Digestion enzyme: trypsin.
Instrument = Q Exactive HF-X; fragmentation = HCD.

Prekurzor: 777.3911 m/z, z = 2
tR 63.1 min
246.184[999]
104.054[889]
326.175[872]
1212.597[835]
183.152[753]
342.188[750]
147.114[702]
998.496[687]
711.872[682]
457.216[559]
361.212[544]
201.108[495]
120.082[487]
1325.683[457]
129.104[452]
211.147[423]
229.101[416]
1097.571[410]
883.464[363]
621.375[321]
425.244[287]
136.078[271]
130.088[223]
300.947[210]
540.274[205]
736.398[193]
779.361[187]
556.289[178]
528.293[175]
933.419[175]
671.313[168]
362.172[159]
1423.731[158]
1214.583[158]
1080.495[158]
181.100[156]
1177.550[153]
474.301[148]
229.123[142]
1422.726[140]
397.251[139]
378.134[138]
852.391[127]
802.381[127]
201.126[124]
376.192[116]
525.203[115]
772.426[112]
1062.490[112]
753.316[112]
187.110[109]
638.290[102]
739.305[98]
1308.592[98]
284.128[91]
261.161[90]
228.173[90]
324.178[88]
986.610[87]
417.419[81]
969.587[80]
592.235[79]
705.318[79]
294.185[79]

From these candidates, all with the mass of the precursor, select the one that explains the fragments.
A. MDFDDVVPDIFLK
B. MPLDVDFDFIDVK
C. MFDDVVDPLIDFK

Best fit: B

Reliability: almost certain
Ions assigned: 147.114 = y(1) | 246.184 = y(2) | 361.212 = y(3) | 474.301 = y(4) | 621.375 = y(5) | 736.398 = y(6) | 883.464 = y(7) | 998.496 = y(8) | 1097.571 = y(9) | 1212.597 = y(10) | 1325.683 = y(11) | 1422.726 = y(12) | 711.872 = y(12)++ | 229.101 = b(2) | 342.188 = b(3) | 457.216 = b(4) | 556.289 = b(5) | 671.313 = b(6) | 933.419 = b(8) | 1080.495 = b(9) | 1308.592 = b(11) | 129.104 = y(1)-H2O | 130.088 = y(1)-NH3 | 228.173 = y(2)-H2O | 540.274 = y(9)-H2O++ | 324.178 = b(3)-H2O | 1062.490 = b(9)-H2O | 201.108 = a(2) | 528.293 = a(5) | 183.152 = internal PL-CO | 201.126 = internal LD-CO | 211.147 = internal PL | 229.123 = internal LD | 261.161 = internal FI | 326.175 = internal PLD | 376.192 = internal DFI | 378.134 = internal DFD | 425.244 = internal PLDV | 525.203 = internal DFDF | 104.054 = Imm-M | 120.082 = Imm-F | 1423.731 = y(12) iso1